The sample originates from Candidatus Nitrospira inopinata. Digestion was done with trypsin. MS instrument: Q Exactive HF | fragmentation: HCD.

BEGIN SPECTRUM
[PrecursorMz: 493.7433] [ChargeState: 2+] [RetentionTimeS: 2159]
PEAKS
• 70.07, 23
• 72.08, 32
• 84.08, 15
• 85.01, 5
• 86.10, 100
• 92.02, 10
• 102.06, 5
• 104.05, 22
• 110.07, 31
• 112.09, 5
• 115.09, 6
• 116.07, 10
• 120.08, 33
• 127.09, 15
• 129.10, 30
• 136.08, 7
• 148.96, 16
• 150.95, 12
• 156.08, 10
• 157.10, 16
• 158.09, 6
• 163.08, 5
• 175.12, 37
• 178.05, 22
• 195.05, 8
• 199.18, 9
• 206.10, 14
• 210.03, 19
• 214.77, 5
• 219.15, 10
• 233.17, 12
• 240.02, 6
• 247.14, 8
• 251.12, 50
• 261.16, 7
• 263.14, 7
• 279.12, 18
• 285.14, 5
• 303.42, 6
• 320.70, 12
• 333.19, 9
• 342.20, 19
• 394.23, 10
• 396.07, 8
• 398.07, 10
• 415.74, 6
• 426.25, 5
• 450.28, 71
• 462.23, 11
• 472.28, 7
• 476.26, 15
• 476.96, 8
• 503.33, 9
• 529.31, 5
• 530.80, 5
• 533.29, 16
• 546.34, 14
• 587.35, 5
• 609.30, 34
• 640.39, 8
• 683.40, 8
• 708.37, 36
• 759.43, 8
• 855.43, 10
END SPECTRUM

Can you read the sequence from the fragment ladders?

The precursor m/z of 493.7433 at charge 2+ translates to a neutral mass of 985.472 Da.

y series from the C-terminal end, starting value H2O + H+ (19.018):
y1 175.12: +156.10 = R
y3 333.19: +158.07 = a gap that fits A + S, or G + T (order open)
y4 462.23: +129.04 = E
y5 609.30: +147.07 = F
y6 708.37: +99.07 = V
y7 855.43: +147.06 = F
Taking the last y ion from MH+ leaves 131.05 = M

These singly charged ions give only part of the sequence: MFVFE<gap 158.07>R.

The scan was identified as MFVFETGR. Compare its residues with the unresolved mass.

Gap 158.07 -> TG (158.069)
Whole peptide: calculated 985.469 Da, measured 985.472.

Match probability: 99%
Fragment assignments:
| m/z | ion |
|---|---|
| 72.08 | Imm-V |
| 102.06 | Imm-E |
| 104.05 | Imm-M |
| 112.09 | Imm-R-NH3 |
| 120.08 | Imm-F |
| 158.09 | y1-NH3 |
| 175.12 | y1 |
| 251.12 | a2 |
| 279.12 | b2 |
| 333.19 | y3 |
| 462.23 | y4 |
| 609.30 | y5 |
| 708.37 | y6 |
| 855.43 | y7 |